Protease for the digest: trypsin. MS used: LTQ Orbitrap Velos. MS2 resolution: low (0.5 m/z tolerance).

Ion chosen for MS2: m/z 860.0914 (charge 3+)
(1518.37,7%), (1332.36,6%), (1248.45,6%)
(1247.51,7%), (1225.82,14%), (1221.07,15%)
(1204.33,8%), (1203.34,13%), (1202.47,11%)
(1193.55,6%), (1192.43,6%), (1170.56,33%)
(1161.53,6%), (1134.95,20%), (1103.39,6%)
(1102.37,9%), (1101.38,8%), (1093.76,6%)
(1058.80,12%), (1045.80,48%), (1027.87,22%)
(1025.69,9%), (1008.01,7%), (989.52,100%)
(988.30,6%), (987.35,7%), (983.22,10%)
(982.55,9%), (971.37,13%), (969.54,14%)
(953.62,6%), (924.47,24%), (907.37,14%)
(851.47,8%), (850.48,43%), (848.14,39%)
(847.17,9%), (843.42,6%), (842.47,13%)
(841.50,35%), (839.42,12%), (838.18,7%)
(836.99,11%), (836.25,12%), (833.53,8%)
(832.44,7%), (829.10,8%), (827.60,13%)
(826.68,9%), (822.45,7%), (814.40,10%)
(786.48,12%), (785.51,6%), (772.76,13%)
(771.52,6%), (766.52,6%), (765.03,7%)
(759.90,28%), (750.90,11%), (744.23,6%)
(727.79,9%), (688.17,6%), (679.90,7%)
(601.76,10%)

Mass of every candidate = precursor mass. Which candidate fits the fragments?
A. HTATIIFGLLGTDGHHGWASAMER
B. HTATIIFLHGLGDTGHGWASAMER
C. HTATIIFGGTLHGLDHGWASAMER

B (HTATIIFLHGLGDTGHGWASAMER). Matched ions (b and y): 12 for A, 16 for B and 10 for C.

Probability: 99%
Fragment ions:
850.48	y7
841.50	y16²⁺
1170.56	y22²⁺
1027.87	y19²⁺ or b20-H2O²⁺
1134.95	y21²⁺
1221.07	y23²⁺
907.37	y8
772.76	y15²⁺
971.37	y18²⁺
827.60	b16-H2O²⁺
836.25	b16²⁺
1202.47	y11
601.76	y11²⁺
851.47	y7 M+1
1101.38	y10
744.23	y14²⁺
1193.55	b23-H2O²⁺
1161.53	y22-H2O²⁺
766.52	b7-H2O